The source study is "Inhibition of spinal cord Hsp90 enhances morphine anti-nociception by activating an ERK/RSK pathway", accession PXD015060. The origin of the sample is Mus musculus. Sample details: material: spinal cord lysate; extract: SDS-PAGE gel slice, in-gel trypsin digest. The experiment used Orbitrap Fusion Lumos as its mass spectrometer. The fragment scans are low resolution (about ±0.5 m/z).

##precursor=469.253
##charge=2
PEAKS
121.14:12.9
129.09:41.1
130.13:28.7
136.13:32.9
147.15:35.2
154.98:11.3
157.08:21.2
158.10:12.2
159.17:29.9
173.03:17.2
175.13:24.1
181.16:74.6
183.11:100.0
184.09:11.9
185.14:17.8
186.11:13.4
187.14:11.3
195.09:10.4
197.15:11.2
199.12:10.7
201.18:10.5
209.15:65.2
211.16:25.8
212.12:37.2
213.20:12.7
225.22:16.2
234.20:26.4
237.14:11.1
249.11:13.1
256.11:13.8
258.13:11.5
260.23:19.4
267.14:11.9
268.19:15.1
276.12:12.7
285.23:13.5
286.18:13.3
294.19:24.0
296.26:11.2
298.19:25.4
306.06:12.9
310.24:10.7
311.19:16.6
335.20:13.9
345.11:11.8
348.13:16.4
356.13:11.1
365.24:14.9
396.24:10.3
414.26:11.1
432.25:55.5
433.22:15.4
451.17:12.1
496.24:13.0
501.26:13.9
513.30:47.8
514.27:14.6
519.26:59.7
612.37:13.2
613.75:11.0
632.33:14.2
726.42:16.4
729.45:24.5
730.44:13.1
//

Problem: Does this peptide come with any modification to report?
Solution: Yes, report ammonia loss on the N-terminus.

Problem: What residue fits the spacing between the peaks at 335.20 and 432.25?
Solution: The match is proline (P): gap 97.05, residue mass 97.05.

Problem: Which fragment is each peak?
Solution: 147.15 -> y1 | 234.20 -> y2 | 335.20 -> y3 | 432.25 -> y4 | 519.26 -> y5 | 632.33 -> y6 | 729.45 -> y7 | 365.24 -> y7²⁺ | 209.15 -> b2 | 129.09 -> y1-H2O | 501.26 -> y5-H2O | 181.16 -> a2 | 433.22 -> y4 isotope | 730.44 -> y7 isotope

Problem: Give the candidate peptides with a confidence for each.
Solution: (-17.03)-QPPISPTSK, probability 99%